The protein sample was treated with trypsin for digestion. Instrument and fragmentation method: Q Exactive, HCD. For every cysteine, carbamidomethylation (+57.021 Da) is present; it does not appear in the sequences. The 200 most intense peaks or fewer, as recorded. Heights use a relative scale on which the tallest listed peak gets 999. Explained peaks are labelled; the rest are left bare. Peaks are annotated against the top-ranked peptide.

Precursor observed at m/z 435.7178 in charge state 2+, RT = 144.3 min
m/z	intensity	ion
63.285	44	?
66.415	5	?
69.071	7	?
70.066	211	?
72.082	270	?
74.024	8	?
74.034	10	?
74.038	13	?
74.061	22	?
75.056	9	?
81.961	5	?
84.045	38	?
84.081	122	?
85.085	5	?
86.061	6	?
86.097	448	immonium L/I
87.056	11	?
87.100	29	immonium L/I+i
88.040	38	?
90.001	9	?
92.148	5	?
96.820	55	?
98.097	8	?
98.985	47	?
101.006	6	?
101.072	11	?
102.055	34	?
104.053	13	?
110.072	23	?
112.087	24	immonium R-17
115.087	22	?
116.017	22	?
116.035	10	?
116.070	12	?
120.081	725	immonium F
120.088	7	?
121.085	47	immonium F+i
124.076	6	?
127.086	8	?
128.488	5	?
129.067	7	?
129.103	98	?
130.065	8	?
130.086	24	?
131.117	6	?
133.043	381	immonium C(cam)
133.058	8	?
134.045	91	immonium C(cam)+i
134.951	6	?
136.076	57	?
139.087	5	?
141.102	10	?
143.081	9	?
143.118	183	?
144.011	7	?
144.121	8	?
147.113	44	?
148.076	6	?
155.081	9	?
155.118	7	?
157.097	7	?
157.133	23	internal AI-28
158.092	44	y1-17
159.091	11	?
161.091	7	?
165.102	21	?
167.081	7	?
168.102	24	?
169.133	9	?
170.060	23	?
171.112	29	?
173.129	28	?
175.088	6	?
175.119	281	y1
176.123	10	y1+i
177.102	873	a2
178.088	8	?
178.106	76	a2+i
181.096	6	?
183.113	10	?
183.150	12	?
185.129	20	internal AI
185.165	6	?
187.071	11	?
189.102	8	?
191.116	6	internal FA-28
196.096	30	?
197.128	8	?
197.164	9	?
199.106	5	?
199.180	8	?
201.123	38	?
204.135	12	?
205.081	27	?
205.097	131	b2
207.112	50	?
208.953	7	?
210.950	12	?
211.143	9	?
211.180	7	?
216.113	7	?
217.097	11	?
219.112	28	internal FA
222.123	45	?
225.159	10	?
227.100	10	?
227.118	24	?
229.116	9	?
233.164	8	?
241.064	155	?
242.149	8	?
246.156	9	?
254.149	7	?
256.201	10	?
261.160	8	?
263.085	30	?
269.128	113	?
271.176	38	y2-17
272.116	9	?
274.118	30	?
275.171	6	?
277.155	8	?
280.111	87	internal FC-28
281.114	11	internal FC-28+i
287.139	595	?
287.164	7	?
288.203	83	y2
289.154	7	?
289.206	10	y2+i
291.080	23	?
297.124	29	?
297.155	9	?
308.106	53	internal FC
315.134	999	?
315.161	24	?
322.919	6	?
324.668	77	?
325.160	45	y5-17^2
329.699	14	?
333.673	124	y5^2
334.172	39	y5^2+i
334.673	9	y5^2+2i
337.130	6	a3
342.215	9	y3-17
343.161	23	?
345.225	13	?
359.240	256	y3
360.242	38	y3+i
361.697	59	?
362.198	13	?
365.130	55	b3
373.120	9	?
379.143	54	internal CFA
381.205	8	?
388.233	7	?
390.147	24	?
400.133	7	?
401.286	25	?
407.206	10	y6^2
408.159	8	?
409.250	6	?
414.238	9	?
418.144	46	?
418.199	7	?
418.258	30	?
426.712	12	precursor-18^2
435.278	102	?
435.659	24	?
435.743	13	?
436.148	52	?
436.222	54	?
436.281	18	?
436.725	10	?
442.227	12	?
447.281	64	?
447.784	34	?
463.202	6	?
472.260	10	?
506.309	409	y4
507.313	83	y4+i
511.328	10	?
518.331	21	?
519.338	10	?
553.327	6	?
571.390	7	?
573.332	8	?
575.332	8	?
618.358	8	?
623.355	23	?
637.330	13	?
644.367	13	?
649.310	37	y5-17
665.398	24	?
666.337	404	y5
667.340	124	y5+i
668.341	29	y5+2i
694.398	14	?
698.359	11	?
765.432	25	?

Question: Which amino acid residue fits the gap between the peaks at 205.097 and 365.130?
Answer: The match is cysteine (C) with carbamidomethylation: gap 160.033, residue mass 160.031.

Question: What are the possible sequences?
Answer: GFCFAIR
Assignment confidence: 99%

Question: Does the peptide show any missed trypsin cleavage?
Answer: No site was missed.

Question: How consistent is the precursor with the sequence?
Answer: -0.9 ppm, based on a calculated m/z of 435.7182.

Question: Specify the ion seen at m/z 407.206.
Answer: The identity of the m/z 407.206 peak is y6^2: the last 6 residues (FCFAIR), charge 2+.